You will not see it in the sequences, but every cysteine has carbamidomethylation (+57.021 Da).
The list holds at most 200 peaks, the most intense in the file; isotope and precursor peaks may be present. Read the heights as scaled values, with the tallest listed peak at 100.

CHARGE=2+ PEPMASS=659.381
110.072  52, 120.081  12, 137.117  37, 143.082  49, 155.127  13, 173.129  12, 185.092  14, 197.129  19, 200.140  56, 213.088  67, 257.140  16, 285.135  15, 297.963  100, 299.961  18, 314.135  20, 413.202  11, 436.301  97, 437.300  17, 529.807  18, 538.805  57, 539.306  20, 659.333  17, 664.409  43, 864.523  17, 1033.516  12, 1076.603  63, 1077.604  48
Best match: AAVPDTVVEPALK[+8.0142] 0.99
Elemental formula: C53[13C]6H100N12[15N]2O19
Theoretical neutral mass: 1316.7431 Da
Explained intensity: 66%
From protein: Villin-1 (VIL1, P09327)
Precursor neutral mass: 1316.747 Da
Fragment annotation:
  137.117 y1-H2O
  143.082 b2
  155.127 y1
  185.092 int. PD-CO
  197.129 int. VP
  213.088 int. PD
  314.135 int. PDT
  413.202 int. VPDT
  436.301 y4
  437.300 y4 isotope
  529.807 y10-H2O 2+
  538.805 y10 2+
  539.306 y10 2+ isotope
  664.409 y6
  864.523 y8
  1076.603 y10
  1077.604 y10 isotope

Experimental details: The study looks for host proteins near annexin A3 (ANXA3) in hepatitis C virus-infected hepatoma cells, using BioID2 proximity labeling with SILAC quantification. ANXA3-BioID2 or BioID2-only cells, HCV-infected or uninfected, were biotin-labeled. The sample: organism: Homo sapiens; hepatitis C virus; strain: Huh7.5; material: cell lysate streptavidin pull-down; extract: biotinylated proteins, streptavidin enrichment, in-gel trypsin digest. Proteolytic enzyme: trypsin. Peptides were fragmented with HCD and the spectra were recorded on Q Exactive.